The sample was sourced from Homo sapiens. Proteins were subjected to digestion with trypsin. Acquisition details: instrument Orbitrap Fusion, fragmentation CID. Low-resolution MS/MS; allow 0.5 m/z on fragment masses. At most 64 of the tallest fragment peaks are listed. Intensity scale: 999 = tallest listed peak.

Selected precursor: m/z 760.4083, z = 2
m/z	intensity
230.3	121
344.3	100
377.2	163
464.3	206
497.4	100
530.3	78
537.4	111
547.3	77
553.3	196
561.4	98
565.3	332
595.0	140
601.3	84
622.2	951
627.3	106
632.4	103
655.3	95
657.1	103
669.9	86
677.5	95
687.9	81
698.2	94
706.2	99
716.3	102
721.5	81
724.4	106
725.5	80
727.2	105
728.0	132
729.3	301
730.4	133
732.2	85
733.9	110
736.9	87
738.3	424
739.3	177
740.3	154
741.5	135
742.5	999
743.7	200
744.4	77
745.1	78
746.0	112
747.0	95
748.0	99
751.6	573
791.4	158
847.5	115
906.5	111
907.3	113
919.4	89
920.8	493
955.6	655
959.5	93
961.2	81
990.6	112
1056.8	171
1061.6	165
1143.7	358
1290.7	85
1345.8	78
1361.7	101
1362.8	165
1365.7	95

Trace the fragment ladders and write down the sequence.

The precursor m/z of 760.4083 at charge 2+ translates to a neutral mass of 1518.802 Da.

Beginning at water plus a proton (19.018), read the y ions from the C-terminus:
y? 530.3: +511.3 = a gap that this step does not resolve
y? 601.3: +71.0 = A
y? 729.3: +128.0 = Q
y? 955.6: +226.3 = a gap (could be E + P, or L/I + L/I, in either order)
y? 1143.7: +188.1 = a gap (could be G + M, or S + T, in either order)
The gap from the last y ion to the whole peptide (MH+) is 376.1, which corresponds to F with the terminal +229.16

From a start of one proton (1.007), the b ions read from the N-terminal end:
b1 377.2: +376.2 = F with the terminal +229.16
b2 464.3: +87.1 = S
b3 565.3: +101.0 = T
b5 791.4: +226.1 = a gap (could be E + P, or L/I + L/I, in either order)
b6 919.4: +128.0 = Q
b7 990.6: +71.2 = A
b8 1061.6: +71.0 = A
b10 1345.8: +284.2 = a gap (could be F + H, or H + M(+15.99), or Q + R, in either order)
Beyond the last b ion, up to the whole peptide (MH+, less water): 156.0 = R

The steps fix [TMT6plex]-FST<226.1>QAA<284.2>R, where a mass stands for residues that they leave open.

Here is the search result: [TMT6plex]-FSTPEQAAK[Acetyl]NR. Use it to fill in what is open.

- PE: calculated 226.095, observed 226.1
- K[Acetyl]N: calculated 284.148, observed 284.2
The peptide's calculated mass is 1518.799 Da.

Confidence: 99%
Marked peaks:
* 530.3 = y4+
* 601.3 = y5+
* 729.3 = y6+
* 955.6 = y8+
* 1143.7 = y10+
* 377.2 = b1+
* 464.3 = b2+
* 565.3 = b3+
* 791.4 = b5+
* 919.4 = b6+
* 990.6 = b7+
* 1061.6 = b8+
* 1345.8 = b10+
* 547.3 = b3-H2O+
* 537.4 = a3+
* 751.6 = precursor-H2O++
* 730.4 = y6+ 13C